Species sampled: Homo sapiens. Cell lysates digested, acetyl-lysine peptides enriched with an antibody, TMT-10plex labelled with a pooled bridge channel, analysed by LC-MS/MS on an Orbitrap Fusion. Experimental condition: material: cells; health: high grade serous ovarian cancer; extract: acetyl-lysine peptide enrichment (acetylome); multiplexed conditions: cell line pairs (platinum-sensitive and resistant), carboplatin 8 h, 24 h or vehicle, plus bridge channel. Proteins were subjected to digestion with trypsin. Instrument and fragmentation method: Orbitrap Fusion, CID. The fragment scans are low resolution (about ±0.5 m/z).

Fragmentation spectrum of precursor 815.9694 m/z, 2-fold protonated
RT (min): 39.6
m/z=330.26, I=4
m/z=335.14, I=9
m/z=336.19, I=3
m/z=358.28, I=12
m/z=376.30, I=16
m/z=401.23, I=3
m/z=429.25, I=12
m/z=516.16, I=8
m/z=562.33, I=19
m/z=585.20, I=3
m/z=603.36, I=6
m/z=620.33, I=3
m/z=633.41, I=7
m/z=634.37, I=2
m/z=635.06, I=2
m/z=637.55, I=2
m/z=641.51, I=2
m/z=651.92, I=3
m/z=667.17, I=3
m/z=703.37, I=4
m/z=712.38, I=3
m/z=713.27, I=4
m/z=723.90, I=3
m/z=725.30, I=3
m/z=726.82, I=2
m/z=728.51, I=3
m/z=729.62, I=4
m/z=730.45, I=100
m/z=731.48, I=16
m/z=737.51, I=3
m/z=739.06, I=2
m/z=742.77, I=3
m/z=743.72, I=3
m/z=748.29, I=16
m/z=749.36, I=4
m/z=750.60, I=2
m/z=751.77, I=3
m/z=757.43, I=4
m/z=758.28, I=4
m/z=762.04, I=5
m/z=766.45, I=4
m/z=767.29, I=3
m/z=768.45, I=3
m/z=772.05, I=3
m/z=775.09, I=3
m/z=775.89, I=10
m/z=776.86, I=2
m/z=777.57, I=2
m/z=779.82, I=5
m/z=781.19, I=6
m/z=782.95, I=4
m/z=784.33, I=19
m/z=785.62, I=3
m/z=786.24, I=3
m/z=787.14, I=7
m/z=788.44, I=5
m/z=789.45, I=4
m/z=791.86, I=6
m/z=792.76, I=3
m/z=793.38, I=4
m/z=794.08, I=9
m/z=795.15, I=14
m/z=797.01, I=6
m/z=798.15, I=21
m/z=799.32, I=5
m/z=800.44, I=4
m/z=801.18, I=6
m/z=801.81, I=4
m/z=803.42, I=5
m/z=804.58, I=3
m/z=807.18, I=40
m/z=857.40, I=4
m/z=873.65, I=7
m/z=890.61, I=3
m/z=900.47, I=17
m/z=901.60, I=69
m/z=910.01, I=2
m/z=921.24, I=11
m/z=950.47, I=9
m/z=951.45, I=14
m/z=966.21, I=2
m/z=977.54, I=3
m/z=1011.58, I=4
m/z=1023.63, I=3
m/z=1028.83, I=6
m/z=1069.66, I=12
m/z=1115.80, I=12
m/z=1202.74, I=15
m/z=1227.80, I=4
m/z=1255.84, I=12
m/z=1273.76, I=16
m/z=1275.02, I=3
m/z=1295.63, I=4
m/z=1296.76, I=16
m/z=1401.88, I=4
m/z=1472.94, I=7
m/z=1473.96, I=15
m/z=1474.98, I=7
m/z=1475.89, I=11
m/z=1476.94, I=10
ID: (+229.16)-QASSQK(+42.01)PAWK(+229.16)
Certainty: 99%
PTMs: a TMT 6/10/11-plex tag on the N-terminus, acetylation on K6 and a TMT 6/10/11-plex tag on K10
Molecular formula: C68[13C]8H121N17[15N]2O20
Theoretical neutral mass: 1629.9244 Da
Precursor error: -0.1 ppm
Source protein: Integrin-linked kinase-associated serine/threonine phosphatase 2C (ILKAP, Q9H0C8)
Protein positions: 205-214
Measured neutral mass: 1629.924 Da
Residues whose order the peaks leave open: none
Annotation:
| m/z | ion |
|---|---|
| 730.45 | y4 |
| 901.60 | b6 |
| 807.18 | p-H2O++ |
| 562.33 | y2 |
| 900.47 | y5 |
| 376.30 | y1 |
| 1273.76 | y9 |
| 731.48 | b5 |
| 1202.74 | y8 |
| 1115.80 | y7 |
| 1255.84 | b9 or y9-H2O |
| 1069.66 | b8 |
| 358.28 | b1 |
| 429.25 | b2 |
| 633.41 | y3 |
| 603.36 | b4 |
| 330.26 | a1 |
| 401.23 | a2 |
| 634.37 | y3 isotope |